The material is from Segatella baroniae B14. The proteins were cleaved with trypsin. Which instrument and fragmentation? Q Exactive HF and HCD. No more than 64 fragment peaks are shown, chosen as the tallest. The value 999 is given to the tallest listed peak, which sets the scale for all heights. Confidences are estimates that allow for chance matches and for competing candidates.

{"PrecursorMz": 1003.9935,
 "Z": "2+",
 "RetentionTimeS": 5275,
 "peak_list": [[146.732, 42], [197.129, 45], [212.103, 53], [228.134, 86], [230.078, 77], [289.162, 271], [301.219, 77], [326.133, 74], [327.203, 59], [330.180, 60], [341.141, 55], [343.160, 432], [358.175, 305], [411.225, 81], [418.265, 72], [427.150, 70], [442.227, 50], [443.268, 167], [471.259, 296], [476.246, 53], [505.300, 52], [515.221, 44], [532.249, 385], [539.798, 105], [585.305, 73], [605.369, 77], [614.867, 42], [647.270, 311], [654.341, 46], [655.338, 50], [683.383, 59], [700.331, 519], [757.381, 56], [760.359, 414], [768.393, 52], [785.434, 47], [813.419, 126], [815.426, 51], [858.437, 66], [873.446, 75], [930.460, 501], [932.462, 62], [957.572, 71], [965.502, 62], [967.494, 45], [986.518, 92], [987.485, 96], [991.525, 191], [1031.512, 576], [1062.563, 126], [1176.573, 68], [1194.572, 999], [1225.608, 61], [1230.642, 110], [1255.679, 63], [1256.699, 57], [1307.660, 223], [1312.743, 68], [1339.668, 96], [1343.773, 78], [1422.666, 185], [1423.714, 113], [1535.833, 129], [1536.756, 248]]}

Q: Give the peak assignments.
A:
mz,ion
228.134,IN internal
230.078,ND internal
289.162,y2
327.203,VIN internal
330.180,a3
343.160,IND internal
358.175,b3
442.227,VIND internal
443.268,a4
471.259,b4
515.221,y4-NH3
532.249,y4
585.305,b5
647.270,y5
654.341,y11^2
700.331,b6
760.359,y6
813.419,b7
873.446,y7
930.460,y8
1031.512,y9
1176.573,y10-H2O
1194.572,y10
1307.660,y11
1422.666,y12
1536.756,y13

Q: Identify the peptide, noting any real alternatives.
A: [Gln->pyro-Glu]-QFVINDIYTGIIDQDNR
Posterior probability: 0.99
Other possibilities: none in contention